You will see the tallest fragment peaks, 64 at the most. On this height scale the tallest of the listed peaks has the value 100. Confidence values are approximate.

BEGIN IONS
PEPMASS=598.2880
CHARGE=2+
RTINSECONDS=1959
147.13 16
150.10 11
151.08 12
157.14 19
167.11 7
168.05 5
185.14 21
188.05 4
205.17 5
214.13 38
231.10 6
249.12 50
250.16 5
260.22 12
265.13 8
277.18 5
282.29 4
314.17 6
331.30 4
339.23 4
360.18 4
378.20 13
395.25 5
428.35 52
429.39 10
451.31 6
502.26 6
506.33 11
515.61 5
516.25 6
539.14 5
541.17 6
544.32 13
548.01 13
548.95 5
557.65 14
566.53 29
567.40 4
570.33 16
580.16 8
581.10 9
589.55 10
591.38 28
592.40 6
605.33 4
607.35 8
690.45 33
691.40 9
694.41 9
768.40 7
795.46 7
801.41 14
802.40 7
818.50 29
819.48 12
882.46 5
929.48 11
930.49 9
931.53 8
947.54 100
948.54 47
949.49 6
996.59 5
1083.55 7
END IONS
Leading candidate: TM(+15.99)EQVM(+31.99)PALK [90%]
Mods: oxidation on M2 and dioxidation on M6 | Theoretical neutral mass: 1194.5624 Da | Mass error: -0.8 ppm | Cleavages seen: 9 of 9 | Order not shown by the fragments: none
Interpreted peaks: 147.13 [y1]; 231.10 [b2-H2O]; 249.12 [b2]; 260.22 [y2]; 314.17 [y3-NH3]; 331.30 [y3]; 360.18 [b3-H2O]; 378.20 [b3]; 428.35 [y4]; 429.39 [y4 13C]; 506.33 [b4]; 548.01 [y9++]; 589.55 [prec-H2O++]; 591.38 [y5]; 592.40 [y5 13C]; 605.33 [b5]; 690.45 [y6]; 691.40 [y6 13C]; 768.40 [b6]; 801.41 [y7-NH3]; 802.40 [y7-NH3 13C]; 818.50 [y7]; 819.48 [y7 13C]; 929.48 [y8-H2O]; 947.54 [y8]; 948.54 [y8 13C]

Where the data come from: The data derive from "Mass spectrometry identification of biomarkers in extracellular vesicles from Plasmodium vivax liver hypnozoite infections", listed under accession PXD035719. Conditions of this sample: material: plasma extracellular vesicles. The protein sample was treated with trypsin for digestion. Instrument = Orbitrap Fusion Lumos; fragmentation = HCD. Fragment masses are of low resolution, good to about 0.5 m/z.